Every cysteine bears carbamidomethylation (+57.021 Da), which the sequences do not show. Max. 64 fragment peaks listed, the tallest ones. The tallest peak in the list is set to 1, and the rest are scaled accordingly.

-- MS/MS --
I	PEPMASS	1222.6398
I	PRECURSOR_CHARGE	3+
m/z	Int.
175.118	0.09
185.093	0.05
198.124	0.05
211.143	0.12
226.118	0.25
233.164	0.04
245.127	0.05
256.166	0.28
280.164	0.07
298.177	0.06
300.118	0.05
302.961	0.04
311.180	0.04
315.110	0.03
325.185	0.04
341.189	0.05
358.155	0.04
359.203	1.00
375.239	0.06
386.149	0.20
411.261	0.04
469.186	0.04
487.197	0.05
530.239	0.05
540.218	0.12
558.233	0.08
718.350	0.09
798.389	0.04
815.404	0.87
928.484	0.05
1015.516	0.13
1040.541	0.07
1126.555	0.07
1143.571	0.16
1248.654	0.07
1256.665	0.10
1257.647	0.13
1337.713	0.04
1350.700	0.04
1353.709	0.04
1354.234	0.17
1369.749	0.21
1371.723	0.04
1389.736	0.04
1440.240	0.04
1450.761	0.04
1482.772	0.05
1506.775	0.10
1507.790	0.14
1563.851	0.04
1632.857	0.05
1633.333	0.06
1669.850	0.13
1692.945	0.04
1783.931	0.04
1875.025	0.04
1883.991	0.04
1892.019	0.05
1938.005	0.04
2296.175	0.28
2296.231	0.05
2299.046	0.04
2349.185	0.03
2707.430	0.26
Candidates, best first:
* AALFPQCTAPSILPSDITLYHLIQSLPPFDPSR: 0.90
Mods: only the fixed ones; Calculated monoisotopic mass: 3664.8963 Da; Precursor mass error: +0.3 ppm; Explained intensity: 71%; Bond coverage: 15 of 32; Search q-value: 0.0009; Protein: SPG11, spatacsin vesicle trafficking associated (Spg11, A0A8C2M017); Location: 1122-1154; Observed mass: 3664.898 Da
Fragment assignments:
175.118 y1
359.203 y3
718.350 y6
815.404 y7
928.484 y8
1015.516 y9
1143.571 y10
1256.665 y11
1369.749 y12
2296.175 y20
1353.709 y24++
256.166 b3
1257.647 b12
1669.850 b16
1883.991 b18
245.127 y2-NH3
341.189 y3-H2O
798.389 y7-NH3
1126.555 b11-H2O
1450.761 b14-NH3
185.093 PS internal
198.124 PQ-CO internal
211.143 LP internal
226.118 PQ internal
280.164 PSI-H2O internal
298.177 PSI internal
300.118 PSD internal
386.149 PQC internal
411.261 PSIL internal
487.197 PQCT internal
558.233 PQCTA internal

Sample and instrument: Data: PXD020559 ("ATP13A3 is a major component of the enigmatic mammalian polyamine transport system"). Organism(s): Cricetulus griseus. Experimental condition: strain: CHO cells; material: cells; extract: membrane fraction. The digesting enzyme was trypsin. Mass spectrometer used: Q Exactive HF. Charge deconvolution was applied to those fragments whose charge was readable.